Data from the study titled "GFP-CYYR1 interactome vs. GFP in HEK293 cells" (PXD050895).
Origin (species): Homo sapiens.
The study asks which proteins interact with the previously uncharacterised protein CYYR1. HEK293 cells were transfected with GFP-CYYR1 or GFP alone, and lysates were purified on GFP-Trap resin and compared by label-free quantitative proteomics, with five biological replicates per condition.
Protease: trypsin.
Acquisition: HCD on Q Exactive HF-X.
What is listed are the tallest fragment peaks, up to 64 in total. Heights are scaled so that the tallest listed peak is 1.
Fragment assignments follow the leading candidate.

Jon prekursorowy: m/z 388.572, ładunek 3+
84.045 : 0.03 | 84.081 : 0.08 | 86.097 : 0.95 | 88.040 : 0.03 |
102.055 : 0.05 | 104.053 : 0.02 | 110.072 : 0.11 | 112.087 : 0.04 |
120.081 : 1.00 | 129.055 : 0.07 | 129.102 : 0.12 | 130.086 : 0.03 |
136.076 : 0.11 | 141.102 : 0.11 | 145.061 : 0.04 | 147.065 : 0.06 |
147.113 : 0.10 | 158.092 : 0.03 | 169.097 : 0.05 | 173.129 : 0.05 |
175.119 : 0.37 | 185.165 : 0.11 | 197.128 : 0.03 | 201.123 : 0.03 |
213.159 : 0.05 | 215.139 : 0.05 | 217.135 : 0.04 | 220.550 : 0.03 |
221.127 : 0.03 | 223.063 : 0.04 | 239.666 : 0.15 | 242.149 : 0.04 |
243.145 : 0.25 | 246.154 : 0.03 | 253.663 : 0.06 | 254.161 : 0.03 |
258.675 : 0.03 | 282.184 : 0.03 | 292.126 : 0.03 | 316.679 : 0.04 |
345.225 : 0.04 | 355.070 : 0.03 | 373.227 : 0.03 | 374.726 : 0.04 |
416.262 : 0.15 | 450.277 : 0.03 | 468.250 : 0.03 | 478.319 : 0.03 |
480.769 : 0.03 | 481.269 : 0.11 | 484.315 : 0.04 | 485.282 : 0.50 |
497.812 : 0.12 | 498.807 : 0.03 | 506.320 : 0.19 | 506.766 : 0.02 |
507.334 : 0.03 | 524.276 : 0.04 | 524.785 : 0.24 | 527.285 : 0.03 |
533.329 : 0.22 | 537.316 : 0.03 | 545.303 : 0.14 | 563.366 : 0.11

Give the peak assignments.
86.097 [imm. L/I], 175.119 [y1], 506.320 [b4], 416.262 [y4], 545.303 [y5], 110.072 [imm. H], 253.663 [b4++], 102.055 [imm. E], 374.726 [b6++], 112.087 [imm. R-NH3], 345.225 [y3], 242.149 [internal AVA], 158.092 [y1-NH3], 246.154 [y2], 84.045 [imm. E-H2O]

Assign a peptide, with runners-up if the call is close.
LRVHLEAVAR, almost certain

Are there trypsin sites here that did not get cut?
Yes: after R2 (1 in all).

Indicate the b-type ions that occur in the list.
b4 and b6.

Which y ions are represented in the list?
y1, y2, y3, y4 and y5.